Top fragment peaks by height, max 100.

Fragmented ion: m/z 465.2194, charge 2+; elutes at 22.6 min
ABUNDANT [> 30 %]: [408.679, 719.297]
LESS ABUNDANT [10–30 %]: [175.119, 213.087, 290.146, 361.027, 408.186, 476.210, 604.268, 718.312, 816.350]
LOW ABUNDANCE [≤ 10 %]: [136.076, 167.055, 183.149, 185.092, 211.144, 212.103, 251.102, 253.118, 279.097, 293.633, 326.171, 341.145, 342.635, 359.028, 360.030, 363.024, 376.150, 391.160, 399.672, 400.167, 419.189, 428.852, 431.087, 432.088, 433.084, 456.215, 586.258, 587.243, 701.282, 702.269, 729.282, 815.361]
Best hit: LPN[+0.9840]QGEDR 0.99
Molecular formula: C37H60N12O16; Cleavages seen: 7 of 7; Protein match: Mitochondrial genome maintenance exonuclease 1 (MGME1, Q9BQP7); Protein positions: 87-94; Species: Homo sapiens
Fragment ions: 408.679 = y7 2+, 719.297 = y6, 604.268 = y5, 816.350 = y7, 213.087 = int(PN[+0.9840]), 476.210 = y4, 175.119 = y1, 290.146 = y2, 183.149 = a2, 185.092 = int(PN[+0.9840]-CO), 587.243 = y5-NH3, 400.167 = y7-NH3 2+, 399.672 = y7-H2O 2+, 211.144 = b2, 586.258 = y5-H2O, 341.145 = int(PN[+0.9840]Q), 702.269 = y6-NH3, 701.282 = y6-H2O, 326.171 = b3, 456.215 = prec-H2O 2+, 419.189 = y3, 293.633 = y5-H2O 2+

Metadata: Species of origin: Homo sapiens. Peptides were produced with trypsin as the protease. MS/MS fragmentation: HCD.